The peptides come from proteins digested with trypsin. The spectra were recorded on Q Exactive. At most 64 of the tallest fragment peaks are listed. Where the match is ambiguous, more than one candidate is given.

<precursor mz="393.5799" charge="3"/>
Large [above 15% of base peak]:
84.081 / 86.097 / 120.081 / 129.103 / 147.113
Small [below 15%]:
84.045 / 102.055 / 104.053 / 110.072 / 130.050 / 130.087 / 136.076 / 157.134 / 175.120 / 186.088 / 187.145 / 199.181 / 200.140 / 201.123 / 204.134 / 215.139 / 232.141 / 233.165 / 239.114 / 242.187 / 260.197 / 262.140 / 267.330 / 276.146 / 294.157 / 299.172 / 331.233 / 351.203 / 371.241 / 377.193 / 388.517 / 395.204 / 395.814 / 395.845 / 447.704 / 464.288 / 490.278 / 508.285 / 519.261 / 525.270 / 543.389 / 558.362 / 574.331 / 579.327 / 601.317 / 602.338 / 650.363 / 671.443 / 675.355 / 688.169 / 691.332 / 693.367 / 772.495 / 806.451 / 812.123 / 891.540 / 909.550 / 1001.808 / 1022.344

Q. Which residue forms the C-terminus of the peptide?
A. Lysine, symbol K.

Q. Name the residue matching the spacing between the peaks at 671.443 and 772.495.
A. The residue mass of threonine (T) is 101.048, which matches the gap of 101.052.

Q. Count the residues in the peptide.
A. It contains 11 residues.

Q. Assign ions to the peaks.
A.
y1 +K	147.11
y2 +L	260.20
y3++ +I	187.15
y5 +AN	558.36
y6 +I	671.44
y7 +T	772.50
y8 +H	909.55
b5	508.29
b8 +IAN	806.45
y1-H2O	129.10
y1-NH3	130.09
y8-H2O	891.54
b5-H2O	490.28
a3	242.19
int. AN	186.09
int. TI	215.14
int. HT	239.11
int. GVH	294.16
int. IAN	299.17
int. GVHT	395.20
immonium K-NH3	84.08
immonium L/I	86.10
immonium H	110.07

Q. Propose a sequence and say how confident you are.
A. LGVHTIANILK, confident

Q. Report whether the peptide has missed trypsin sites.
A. Missed cleavages: none.

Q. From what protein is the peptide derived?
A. Uncharacterized protein (TPHV1_120039, A0A0B7GVB4, Treponema phagedenis), residues 262 to 272 (shared; other genes: 1).

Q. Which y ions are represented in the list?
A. y1, y2, y3, y5, y6, y7 and y8.